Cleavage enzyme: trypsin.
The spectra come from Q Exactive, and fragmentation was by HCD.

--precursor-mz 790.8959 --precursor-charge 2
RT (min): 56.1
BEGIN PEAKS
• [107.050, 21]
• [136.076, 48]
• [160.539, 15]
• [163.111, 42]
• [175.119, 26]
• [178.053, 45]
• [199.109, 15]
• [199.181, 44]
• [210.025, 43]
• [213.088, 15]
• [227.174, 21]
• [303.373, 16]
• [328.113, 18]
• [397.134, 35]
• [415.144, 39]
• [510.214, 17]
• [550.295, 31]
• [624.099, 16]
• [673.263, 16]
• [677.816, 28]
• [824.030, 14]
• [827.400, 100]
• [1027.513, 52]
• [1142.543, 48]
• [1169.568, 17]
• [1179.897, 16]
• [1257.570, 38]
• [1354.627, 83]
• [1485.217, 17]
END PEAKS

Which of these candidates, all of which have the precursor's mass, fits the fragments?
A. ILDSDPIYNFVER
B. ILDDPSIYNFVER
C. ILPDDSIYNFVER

C, ILPDDSIYNFVER.

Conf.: 90%
Matched peaks:
175.12: y1 +R
550.30: y4 +FVE
827.40: y6 +YN
1027.51: y8 +SI
1142.54: y9 +D
1257.57: y10 +D
1354.63: y11 +P
677.82: y11²⁺
227.17: b2 +IL
199.18: a2
213.09: PD internal
328.11: PDD internal
415.14: PDDS internal
136.08: imm. Y